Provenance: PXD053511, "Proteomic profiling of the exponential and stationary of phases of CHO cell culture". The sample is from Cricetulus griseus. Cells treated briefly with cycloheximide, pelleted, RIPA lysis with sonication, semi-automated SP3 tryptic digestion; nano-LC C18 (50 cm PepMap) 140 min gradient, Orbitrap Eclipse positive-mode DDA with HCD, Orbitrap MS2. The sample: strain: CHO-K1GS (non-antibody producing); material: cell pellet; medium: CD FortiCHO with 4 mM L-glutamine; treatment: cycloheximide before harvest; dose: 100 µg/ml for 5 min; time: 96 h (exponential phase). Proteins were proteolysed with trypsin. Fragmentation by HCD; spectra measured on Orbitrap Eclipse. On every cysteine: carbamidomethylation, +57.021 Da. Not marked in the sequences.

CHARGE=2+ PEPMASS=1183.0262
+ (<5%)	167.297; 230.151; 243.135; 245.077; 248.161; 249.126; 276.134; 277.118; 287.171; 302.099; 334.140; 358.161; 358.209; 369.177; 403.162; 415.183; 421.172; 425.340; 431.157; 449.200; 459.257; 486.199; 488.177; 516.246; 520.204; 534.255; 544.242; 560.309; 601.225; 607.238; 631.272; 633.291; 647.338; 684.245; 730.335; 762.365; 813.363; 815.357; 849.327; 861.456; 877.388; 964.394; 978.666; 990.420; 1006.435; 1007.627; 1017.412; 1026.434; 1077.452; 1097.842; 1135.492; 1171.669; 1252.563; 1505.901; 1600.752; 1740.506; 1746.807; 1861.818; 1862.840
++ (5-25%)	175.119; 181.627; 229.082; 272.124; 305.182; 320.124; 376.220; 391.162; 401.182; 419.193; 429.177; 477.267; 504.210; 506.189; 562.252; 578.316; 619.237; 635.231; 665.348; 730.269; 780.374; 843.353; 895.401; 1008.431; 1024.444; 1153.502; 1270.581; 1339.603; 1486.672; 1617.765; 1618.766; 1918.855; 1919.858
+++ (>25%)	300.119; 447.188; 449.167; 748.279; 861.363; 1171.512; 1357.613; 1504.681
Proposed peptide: (+42.01)-ADAFGDELFSVFEDDSTTAGTK (confidence 0.99)
PTMs: acetylation on the N-terminus
Formula: C103H149N23O41
Calculated monoisotopic mass: 2364.0281 Da
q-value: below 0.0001
Observed mass: 2364.038 Da
Matched peaks: 229.082 b2, 230.151 y2-H2O, 243.135 internal-EL, 245.077 internal-DE, 248.161 y2, 249.126 internal-FE-CO, 272.124 a3, 276.134 internal-AFG, 277.118 internal-FE, 287.171 y3-H2O, 300.119 b3, 302.099 internal-GDE, 305.182 y3, 320.124 internal-FGD, 334.140 internal-DAF, 358.161 internal-DEL, 358.209 y4-H2O, 376.220 y4, 391.162 internal-DAFG, 415.183 internal-GDEL, 419.193 a4, 429.177 b4-H2O, 447.188 b4, 449.167 internal-FGDE, 459.257 y5-H2O, 477.267 y5, 486.199 b5-H2O, 504.210 b5, 560.309 y6-H2O, 578.316 y6, 601.225 b6-H2O, 619.237 b6, 647.338 y7-H2O, 665.348 y7, 730.269 b7-H2O, 748.279 b7, 762.365 y8-H2O, 780.374 y8, 843.353 b8-H2O, 861.363 b8, 877.388 y9-H2O, 895.401 y9, 990.420 b9-H2O, 1006.435 y10-H2O, 1008.431 b9, 1024.444 y10, 1077.452 b10-H2O, 1153.502 y11-H2O, 1171.512 y11, 1252.563 y12-H2O, 1270.581 y12, 1339.603 y13-H2O, 1357.613 y13, 1486.672 y14-H2O, 1504.681 y14, 1600.752 y15-NH3, 1617.765 y15, 1618.766 y15 M+1, 1746.807 y16, 1918.855 y18, 1919.858 y18 M+1